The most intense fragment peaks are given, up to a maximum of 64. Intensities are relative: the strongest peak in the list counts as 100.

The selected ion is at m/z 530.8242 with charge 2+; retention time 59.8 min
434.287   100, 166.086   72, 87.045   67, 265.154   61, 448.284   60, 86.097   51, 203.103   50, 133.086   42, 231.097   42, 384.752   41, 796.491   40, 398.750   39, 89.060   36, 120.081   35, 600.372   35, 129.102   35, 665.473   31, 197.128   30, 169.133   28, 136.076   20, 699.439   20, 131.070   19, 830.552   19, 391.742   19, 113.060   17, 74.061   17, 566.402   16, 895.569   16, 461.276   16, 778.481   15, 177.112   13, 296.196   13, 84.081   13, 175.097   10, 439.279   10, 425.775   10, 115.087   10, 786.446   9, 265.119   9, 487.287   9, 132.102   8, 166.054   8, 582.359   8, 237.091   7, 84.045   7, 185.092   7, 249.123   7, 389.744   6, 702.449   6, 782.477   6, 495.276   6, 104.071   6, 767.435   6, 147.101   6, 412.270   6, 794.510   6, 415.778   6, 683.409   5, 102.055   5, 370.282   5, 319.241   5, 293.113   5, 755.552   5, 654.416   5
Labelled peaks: [(166.086, "y1"), (265.154, "y2"), (461.276, "y4"), (702.449, "y6"), (830.552, "y7"), (415.778, "y7++"), (231.097, "b2"), (487.287, "b4"), (600.372, "b5"), (796.491, "b7"), (398.750, "b7++"), (895.569, "b8"), (448.284, "b8++"), (582.359, "b5-H2O"), (778.481, "b7-H2O"), (389.744, "b7-H2O++"), (439.279, "b8-H2O++"), (74.061, "a1"), (203.103, "a2"), (169.133, "int(PV-CO)"), (197.128, "int(PV)"), (296.196, "int(PVV)"), (370.282, "int(KKI)"), (84.045, "imm E-H2O"), (84.081, "imm K-NH3"), (86.097, "imm L/I"), (102.055, "imm E"), (120.081, "imm F")]
Best hit: TEKKIPVVF, confident, 99%
Formula: C51H85N11O13
Matched intensity: 53%
Cleavages seen: 6 of 8
From protein: S-formylglutathione hydrolase (ESD, P10768)
Protein positions: 244-252
Organism: Homo sapiens
Residues whose order the peaks leave open: T1-E2, P6-V7

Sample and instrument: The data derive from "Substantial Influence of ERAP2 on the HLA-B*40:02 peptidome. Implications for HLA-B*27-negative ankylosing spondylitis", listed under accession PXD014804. organism=Homo sapiens. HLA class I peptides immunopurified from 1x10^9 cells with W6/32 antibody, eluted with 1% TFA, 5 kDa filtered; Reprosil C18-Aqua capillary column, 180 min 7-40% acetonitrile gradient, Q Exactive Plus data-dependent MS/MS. Recorded for this sample: strain: HMy2.C1R transfected with HLA-B*40:02; material: B lymphoblastoid cells; extract: HLA class I-bound peptides (W6/32 immunoaffinity, acid elution). Proteolytic digestion was not part of the sample preparation. The technique used to fragment the peptides was HCD.